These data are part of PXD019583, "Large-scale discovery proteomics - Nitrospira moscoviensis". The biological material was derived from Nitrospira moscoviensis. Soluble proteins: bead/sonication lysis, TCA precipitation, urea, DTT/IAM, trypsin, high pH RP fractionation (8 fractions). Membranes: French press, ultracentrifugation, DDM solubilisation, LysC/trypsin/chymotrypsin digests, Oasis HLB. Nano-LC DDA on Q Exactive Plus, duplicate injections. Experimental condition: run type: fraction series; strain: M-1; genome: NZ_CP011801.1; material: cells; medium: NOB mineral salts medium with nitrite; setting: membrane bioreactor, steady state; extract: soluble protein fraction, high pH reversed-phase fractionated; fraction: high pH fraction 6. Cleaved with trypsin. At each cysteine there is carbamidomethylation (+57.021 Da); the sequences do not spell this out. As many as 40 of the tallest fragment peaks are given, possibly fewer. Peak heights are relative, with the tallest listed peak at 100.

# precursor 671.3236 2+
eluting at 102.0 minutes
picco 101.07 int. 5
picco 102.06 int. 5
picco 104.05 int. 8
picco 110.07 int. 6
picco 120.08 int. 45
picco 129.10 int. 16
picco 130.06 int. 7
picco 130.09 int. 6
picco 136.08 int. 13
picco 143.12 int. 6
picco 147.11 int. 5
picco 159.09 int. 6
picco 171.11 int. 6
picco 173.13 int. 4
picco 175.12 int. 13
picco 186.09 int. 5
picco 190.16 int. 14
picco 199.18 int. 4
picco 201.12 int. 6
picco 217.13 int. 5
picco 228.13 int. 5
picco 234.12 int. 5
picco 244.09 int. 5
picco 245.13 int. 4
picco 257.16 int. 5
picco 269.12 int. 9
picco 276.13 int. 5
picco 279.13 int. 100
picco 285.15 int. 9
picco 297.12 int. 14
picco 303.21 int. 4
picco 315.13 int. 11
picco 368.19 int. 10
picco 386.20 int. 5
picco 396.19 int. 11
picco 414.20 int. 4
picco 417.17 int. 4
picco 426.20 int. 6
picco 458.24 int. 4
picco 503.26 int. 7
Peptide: EGGAVFAGLNFPY (0.90)
Mods: none | Cleavages seen: 5 of 12 | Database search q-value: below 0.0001 | Organism: Nitrospira moscoviensis | Observed mass: 1340.633 Da | Stretches of unproven order: E1-G3, F6-N10, P12-Y13
Marked peaks: 279.13 [y2] | 426.20 [y3] | 244.09 [b3] | 315.13 [b4] | 414.20 [b5] | 297.12 [b4-H2O] | 396.19 [b5-H2O] | 102.06 [a1] | 386.20 [a5] | 143.12 [internal AV-CO] | 171.11 [internal AV] | 186.09 [internal GGA] | 217.13 [internal FP-CO] | 228.13 [internal LN] | 245.13 [internal FP] | 276.13 [internal FAG] | 285.15 [internal GLN] | 120.08 [imm F] | 136.08 [imm Y]